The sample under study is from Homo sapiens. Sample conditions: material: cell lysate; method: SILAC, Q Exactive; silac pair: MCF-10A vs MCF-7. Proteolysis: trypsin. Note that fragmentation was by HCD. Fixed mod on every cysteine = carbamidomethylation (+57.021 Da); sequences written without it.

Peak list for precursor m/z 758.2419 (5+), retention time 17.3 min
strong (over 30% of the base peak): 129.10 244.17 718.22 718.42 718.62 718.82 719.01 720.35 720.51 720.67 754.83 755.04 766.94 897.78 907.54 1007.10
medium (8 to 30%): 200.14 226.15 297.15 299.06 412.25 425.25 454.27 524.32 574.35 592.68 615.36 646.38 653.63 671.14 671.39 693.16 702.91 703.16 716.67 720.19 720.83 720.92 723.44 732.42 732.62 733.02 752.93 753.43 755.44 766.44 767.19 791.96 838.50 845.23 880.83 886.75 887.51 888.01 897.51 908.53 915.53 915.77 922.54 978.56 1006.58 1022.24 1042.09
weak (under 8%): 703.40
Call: KAPAQKVPAQKATGQKAAPAPKAQKGQKAPAQKAPAPK picked at isotope +1
Posterior probability: 0.90
Could also be: none
Modified residues: none | Formula: C168H289N53O46 | Bonds covered: 13 of 37 | Species: Homo sapiens | Order not fixed by the main ion series: P3-K11, A12-Q15, K16-A17, P19-A20, P21-K22, A23-K25, G26-K28, P30-A34, P35-A36, P37-K38
Labelled peaks:
129.10 → y1-H2O
200.14 → b2
226.15 → y2-H2O
244.17 → y2
412.25 → y4
454.27 → y9^2+
574.35 → b11^2+
615.36 → y18^3+
646.38 → y13^2+
671.39 → y20^3+
718.22 → y36^5+
718.42 → y36^5+ isotope
718.62 → y36^5+ 2nd isotope
718.82 → y36^5+ 3rd isotope
723.44 → b22^3+
732.42 → y37^5+
732.62 → y37^5+ isotope
752.93 → b15^2+
753.43 → b15^2+ isotope
888.01 → b18^2+
907.54 → y9
922.54 → y18^2+
978.56 → y10
1006.58 → y20^2+
1042.09 → y21^2+